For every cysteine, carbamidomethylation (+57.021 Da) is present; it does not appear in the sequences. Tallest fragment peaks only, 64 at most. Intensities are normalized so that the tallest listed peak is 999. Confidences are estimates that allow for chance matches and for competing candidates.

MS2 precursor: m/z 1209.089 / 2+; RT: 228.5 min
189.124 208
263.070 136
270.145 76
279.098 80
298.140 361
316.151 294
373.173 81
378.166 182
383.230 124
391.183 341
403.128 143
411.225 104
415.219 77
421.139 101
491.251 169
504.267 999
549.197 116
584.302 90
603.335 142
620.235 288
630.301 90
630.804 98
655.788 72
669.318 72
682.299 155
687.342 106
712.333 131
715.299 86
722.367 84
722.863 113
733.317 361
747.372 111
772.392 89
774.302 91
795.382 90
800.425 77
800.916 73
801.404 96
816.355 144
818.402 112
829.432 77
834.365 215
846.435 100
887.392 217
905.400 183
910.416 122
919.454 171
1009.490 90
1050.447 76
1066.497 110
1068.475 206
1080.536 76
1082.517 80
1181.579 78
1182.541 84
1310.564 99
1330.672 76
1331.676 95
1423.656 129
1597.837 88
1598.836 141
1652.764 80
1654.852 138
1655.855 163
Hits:
1. DM(+15.99)SAQALTAYNQLLDYVIN(+0.98)SLG: 98%
Modified residues: oxidation on M2 and deamidation on N19
Formula: C105H165N25O38S
Theoretical neutral mass: 2416.1468 Da
Bond coverage: 14 of 21
Neutral mass: 2416.163 Da
Stretches of unproven order: D1-M2, S3-A4, N11-Q12, L14-Y16, N19-S20, L21-G22
Marked peaks: 189.124 y2 | 391.183 y4 | 504.267 y5 | 603.335 y6 | 263.070 b2 | 421.139 b4 | 549.197 b5 | 620.235 b6 | 733.317 b7 | 834.365 b8 | 905.400 b9 | 1068.475 b10 | 1310.564 b12 | 1423.656 b13 | 373.173 y4-H2O | 1331.676 y12-H2O | 403.128 b4-H2O | 669.318 b7-CH4SO | 816.355 b8-H2O | 887.392 b9-H2O | 1050.447 b10-H2O | 279.098 int. DY | 298.140 int. IN(+0.98)S-H2O | 316.151 int. IN(+0.98)S | 378.166 int. DYV | 415.219 int. VIN(+0.98)S | 491.251 int. LDYV

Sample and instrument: The sample: organism: Synechococcus; treatment: cyanophage infection. Digested with trypsin. Spectra were acquired by HCD fragmentation; the instrument was Q Exactive.